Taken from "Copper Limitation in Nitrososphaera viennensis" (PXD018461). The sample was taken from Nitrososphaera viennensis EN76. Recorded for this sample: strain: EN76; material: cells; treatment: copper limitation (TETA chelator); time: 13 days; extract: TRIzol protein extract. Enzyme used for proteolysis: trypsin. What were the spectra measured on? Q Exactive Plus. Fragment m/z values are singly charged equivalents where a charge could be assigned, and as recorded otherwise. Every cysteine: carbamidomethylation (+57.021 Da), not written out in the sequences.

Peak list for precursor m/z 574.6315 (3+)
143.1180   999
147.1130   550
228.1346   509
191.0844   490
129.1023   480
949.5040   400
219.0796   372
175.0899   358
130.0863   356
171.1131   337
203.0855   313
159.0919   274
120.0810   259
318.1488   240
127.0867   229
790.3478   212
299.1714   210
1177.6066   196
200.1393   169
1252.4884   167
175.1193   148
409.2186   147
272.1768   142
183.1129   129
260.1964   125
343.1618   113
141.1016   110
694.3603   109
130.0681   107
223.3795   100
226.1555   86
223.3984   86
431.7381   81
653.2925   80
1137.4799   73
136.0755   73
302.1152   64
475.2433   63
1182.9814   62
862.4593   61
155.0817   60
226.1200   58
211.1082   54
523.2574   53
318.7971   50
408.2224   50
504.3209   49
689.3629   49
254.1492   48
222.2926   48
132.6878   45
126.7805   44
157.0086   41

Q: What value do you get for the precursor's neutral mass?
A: A neutral mass of 1720.873 Da follows from (m/z − 1.00728) × 3.

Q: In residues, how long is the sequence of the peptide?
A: Length: 15 residues.

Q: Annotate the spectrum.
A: 129.1023: y_1-H2O; 130.0863: y_1-NH3; 147.1130: y_1; 155.0817: b_2-CH4SO; 191.0844: a_2; 219.0796: b_2; 254.1492: b_3-CH4SO; 260.1964: y_2; 299.1714: internal-AVQ; 318.1488: b_3; 343.1618: internal-QVD; 431.7381: y_7^2; 504.3209: y_4; 694.3603: y_12-NH3^2; 862.4593: y_7; 949.5040: y_8; 1177.6066: y_10

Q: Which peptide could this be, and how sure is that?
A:
#1 M[+15.9949]AVQVDISDKDMLLK (secure)